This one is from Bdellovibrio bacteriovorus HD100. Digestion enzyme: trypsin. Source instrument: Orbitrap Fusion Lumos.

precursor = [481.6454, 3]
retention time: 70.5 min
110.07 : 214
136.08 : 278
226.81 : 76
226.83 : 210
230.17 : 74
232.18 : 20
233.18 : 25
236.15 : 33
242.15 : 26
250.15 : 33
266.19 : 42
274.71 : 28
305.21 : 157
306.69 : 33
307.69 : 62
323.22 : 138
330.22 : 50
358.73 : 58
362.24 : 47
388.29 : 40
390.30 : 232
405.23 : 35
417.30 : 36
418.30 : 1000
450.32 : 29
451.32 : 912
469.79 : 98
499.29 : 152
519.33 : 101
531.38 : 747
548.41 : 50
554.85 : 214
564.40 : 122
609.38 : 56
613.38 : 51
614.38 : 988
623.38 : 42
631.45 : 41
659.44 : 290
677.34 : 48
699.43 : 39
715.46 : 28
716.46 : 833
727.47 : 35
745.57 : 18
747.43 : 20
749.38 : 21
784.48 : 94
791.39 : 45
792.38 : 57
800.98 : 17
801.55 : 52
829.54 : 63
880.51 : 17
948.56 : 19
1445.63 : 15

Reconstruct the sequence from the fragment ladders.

In neutral form, the 3+ precursor at m/z 481.6454 has a mass of 1441.914 Da.

Here is the y series, read from the C-terminus and starting from water plus a proton (19.018):
y1 451.32: +432.30 = K(+304.21)
y2 614.38: +163.06 = Y
y3 727.47: +113.09 = L/I
y4 784.48: +57.01 = G
What remains between the final y ion and the whole peptide (MH+)? 658.44 = residues not identified by this step

From the N-terminus, the b series, with one proton (1.007) as its origin:
b1 418.30: +417.29 = L/I with the terminal +304.21
b2 531.38: +113.08 = L/I
b3 659.44: +128.06 = Q
b4 716.46: +57.02 = G
b5 829.54: +113.08 = L/I
Subtracting water and the last b ion from MH+: 595.37 = tentatively K(+304.21) + Y, order unknown

Calculated mass 1441.915 Da; matched peptide [TMTpro]-IIQGIYK[TMTpro]. The mass differences alone cannot distinguish L from I.

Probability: 99%
Assignments:
- 136.08: Y immonium
- 242.15: internal IQ
- 305.21: cleaved tag
- 307.69: y_2^2
- 390.30: a_1
- 418.30: b_1
- 451.32: y_1
- 531.38: b_2
- 614.38: y_2
- 631.45: a_3
- 659.44: b_3
- 699.43: b_4-NH3
- 716.46: b_4
- 727.47: y_3
- 784.48: y_4
- 801.55: a_5
- 829.54: b_5